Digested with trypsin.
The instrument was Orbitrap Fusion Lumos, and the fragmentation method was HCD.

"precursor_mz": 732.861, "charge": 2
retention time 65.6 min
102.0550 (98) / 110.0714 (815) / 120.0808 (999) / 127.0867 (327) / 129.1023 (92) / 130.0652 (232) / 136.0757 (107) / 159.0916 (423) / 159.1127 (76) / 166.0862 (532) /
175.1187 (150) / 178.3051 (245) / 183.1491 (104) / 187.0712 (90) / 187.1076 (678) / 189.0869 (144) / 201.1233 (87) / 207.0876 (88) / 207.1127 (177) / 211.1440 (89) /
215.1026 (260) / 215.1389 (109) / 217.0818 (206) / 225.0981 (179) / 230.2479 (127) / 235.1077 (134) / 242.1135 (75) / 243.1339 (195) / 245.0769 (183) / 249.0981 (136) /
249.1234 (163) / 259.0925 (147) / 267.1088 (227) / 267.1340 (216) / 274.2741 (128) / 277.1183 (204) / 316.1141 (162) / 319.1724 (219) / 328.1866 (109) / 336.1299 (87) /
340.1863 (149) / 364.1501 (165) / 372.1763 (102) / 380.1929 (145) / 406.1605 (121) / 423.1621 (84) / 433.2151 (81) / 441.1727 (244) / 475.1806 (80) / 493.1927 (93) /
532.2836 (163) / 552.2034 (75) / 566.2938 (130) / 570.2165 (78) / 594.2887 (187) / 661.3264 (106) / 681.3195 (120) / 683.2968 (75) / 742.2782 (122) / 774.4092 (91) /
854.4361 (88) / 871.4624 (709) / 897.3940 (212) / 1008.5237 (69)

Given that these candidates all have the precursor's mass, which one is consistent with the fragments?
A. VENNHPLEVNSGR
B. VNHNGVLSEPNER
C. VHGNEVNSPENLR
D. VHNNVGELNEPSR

It is A, VENNHPLEVNSGR. Matched b and y ion counts: 8 for A, 1 for B, 1 for C and 1 for D.

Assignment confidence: 99%
Fragment annotation: y1 175.1187, y3 319.1724, y4 433.2151, y5 532.2836, y6 661.3264, y7 774.4092, y8 871.4624, y9 1008.5237, y8-17 854.4361, a2 201.1233, int. PLE 340.1863, immonium E 102.0550, immonium H 110.0714